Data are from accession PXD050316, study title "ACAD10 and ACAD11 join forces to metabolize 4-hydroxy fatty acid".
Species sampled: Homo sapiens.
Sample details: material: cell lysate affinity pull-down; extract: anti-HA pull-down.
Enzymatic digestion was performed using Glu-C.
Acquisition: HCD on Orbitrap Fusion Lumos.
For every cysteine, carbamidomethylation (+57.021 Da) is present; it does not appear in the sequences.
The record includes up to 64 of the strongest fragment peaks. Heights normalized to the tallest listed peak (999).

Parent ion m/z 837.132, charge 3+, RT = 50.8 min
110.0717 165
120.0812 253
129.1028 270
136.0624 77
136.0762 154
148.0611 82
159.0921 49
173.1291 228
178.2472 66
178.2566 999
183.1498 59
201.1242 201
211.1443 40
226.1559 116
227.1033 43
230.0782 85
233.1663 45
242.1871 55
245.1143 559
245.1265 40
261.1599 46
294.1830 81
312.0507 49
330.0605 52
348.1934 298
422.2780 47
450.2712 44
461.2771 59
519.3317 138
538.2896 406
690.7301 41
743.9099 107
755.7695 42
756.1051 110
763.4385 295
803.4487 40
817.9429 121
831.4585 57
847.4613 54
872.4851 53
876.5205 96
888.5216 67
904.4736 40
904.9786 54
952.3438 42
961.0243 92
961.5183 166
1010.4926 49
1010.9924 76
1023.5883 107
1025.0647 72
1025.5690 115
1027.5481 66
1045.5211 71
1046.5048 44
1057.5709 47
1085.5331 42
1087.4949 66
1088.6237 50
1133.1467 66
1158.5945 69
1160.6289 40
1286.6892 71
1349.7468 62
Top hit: SLFLKLDALSNFHFIPKPPVPE
Probability: 99%
Modifications: none | Monoisotopic mass: 2508.3781 Da | Matched intensity: 58% | Bonds covered: 13 of 21 | Species: Homo sapiens | Neutral mass: 2508.374 Da | Termini: one end was not made by the enzyme | Residues whose order the peaks leave open: S1-L2, D7-A8, L9-F12, P16-K17, P18-V20
Ions assigned:
245.1143 → y(2)+
538.2896 → y(5)+
348.1934 → b(3)+
763.4385 → y(7)+
120.0812 → Imm-F
173.1291 → a(2)+
201.1242 → b(2)+
961.5183 → y(17)++ iso1
110.0717 → Imm-H
519.3317 → int(PKPPV)
226.1559 → int(PK)
1025.5690 → y(18)++ iso1
1023.5883 → y(9)+
743.9099 → b(13)++
876.5205 → y(8)+
961.0243 → y(17)++
148.0611 → y(1)+
294.1830 → int(PPV)
1025.0647 → y(18)++
888.5216 → b(8)+
1133.1467 → b(20)++
1349.7468 → b(12)+
183.1498 → int(IP-CO)
461.2771 → b(4)+
831.4585 → precursor-NH3+++
242.1871 → int(LK)
904.9786 → y(16)++ iso1
422.2780 → int(KPPV)
261.1599 → int(LF)
233.1663 → int(LF-CO)
227.1033 → y(2)-H2O+
904.4736 → y(16)++
211.1443 → int(IP)